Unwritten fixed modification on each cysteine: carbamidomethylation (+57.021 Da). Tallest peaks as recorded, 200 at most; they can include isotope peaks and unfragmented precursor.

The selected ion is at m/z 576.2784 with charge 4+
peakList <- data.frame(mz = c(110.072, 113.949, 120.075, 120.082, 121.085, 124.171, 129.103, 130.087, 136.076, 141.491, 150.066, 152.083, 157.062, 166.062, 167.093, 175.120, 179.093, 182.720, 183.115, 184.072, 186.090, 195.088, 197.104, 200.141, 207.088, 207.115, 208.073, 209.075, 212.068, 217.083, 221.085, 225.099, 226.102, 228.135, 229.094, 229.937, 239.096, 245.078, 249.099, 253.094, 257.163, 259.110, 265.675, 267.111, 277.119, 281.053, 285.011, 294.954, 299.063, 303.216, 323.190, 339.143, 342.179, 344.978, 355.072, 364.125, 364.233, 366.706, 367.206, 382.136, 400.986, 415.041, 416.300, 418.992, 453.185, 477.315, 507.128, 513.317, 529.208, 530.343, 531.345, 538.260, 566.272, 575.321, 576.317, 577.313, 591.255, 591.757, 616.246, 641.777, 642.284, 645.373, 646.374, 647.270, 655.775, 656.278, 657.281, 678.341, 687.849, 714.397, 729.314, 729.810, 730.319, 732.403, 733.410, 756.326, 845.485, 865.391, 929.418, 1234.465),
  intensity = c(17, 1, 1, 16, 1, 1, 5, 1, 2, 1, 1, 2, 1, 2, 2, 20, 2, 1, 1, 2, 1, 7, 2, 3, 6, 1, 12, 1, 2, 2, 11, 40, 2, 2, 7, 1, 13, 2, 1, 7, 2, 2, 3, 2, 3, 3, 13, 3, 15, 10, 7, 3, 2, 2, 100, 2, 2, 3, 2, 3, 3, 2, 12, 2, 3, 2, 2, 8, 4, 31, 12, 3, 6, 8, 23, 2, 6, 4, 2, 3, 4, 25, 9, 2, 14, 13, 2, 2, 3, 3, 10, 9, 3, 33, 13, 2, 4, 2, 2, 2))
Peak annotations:
* 175.120 = y1
* 303.216 = y2
* 416.300 = y3
* 530.343 = y4
* 265.675 = y4(2+)
* 645.373 = y5
* 323.190 = y5(2+)
* 732.403 = y6
* 366.706 = y6(2+)
* 845.485 = y7
* 225.099 = b2
* 339.143 = b3
* 453.185 = b4
* 566.272 = b5
* 929.418 = b8
* 591.255 = b10(2+)
* 655.775 = b11(2+)
* 729.314 = b12(2+)
* 200.141 = y3-NH3(2+)
* 513.317 = y4-NH3
* 257.163 = y4-NH3(2+)
* 714.397 = y6-H2O
* 678.341 = y11-H2O(2+)
* 207.088 = b2-H2O
* 647.270 = b11-NH3(2+)
* 197.104 = a2
* 217.083 = DE-CO internal
* 228.135 = NL internal
* 229.094 = NN internal
* 245.078 = DE internal
* 249.099 = EH-H2O internal
* 253.094 = HD internal
* 259.110 = FE-H2O internal
* 267.111 = EH internal
* 277.119 = FE internal
* 342.179 = NNL internal
* 364.125 = EHD-H2O internal
* 382.136 = EHD internal
* 529.208 = FEHD internal
* 110.072 = immonium H
* 120.082 = immonium F
* 121.085 = immonium F+i
* 226.102 = b2+i
* 367.206 = y6(2+)+i
* 531.345 = y4+i
* 591.757 = b10(2+)+i
* 646.374 = y5+i
* 656.278 = b11(2+)+i
* 729.810 = b12(2+)+i
* 733.410 = y6+i
Candidate sequences:
1. SHNNLSFEHDEFLSN[Deamidated]NLKR	99%
Modified residues: deamidation on N15 | Chemical formula: C99H148N30O34 | Calculated monoisotopic mass: 2301.0774 Da | Intensity explained: 58% | Bonds covered: 14 of 18 | Protein's organism: Homo sapiens | Neutral mass: 2301.084 Da

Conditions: Organism: Homo sapiens. enzyme=trypsin. Acquired with HCD fragmentation.